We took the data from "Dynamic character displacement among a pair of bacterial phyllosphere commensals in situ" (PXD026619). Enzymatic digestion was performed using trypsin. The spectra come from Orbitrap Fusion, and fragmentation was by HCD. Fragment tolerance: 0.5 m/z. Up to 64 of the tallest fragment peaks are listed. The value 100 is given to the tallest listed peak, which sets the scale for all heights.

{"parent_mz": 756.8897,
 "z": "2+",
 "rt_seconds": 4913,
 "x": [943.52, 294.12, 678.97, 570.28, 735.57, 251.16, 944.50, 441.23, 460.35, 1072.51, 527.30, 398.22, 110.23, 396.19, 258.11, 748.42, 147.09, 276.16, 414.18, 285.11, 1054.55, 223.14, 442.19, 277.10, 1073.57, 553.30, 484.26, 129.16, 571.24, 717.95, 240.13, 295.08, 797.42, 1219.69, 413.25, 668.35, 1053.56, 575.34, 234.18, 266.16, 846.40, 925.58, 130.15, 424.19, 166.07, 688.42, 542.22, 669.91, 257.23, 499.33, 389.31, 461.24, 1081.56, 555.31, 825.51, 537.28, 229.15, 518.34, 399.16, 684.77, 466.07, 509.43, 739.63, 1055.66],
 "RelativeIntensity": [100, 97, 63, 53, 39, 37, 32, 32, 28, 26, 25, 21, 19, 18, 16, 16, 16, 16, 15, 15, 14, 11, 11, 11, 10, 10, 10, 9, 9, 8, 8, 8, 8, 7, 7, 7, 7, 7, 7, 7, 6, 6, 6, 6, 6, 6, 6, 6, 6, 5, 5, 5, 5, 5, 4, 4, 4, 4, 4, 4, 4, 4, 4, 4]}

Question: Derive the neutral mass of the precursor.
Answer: The expression (m/z − 1.00728) × 2 evaluates to 1511.765 Da.

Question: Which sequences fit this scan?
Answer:
- [Carbamyl]-LHFEPGTLDAIEK, 0.90

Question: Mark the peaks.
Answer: 110.23 is H immonium | 129.16 is a1 or y1-H2O | 147.09 is y1 | 258.11 is y2-H2O | 266.16 is a2 | 276.16 is y2 or b2-H2O | 294.12 is b2 | 389.31 is y3 | 413.25 is a3 | 441.23 is b3 | 442.19 is b3 13C | 460.35 is y4 | 461.24 is y4 13C | 527.30 is b9^2 | 542.22 is a4 | 570.28 is b4 | 571.24 is b4 13C | 575.34 is y5 | 678.97 is y12^2 | 688.42 is y6 | 797.42 is a7 | 825.51 is b7 | 846.40 is y8 | 925.58 is y9-H2O | 943.52 is y9 | 944.50 is y9 13C | 1053.56 is b9 | 1054.55 is y10-H2O | 1055.66 is y10-H2O 13C | 1072.51 is y10 | 1073.57 is y10 13C

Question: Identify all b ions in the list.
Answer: b2, b3, b4, b7 and b9.

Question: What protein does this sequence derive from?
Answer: Gfo/Idh/MocA family oxidoreductase (N4G62_00740, A0ABU5LKV7, Sphingomonas sanguinis), residues 138 to 150.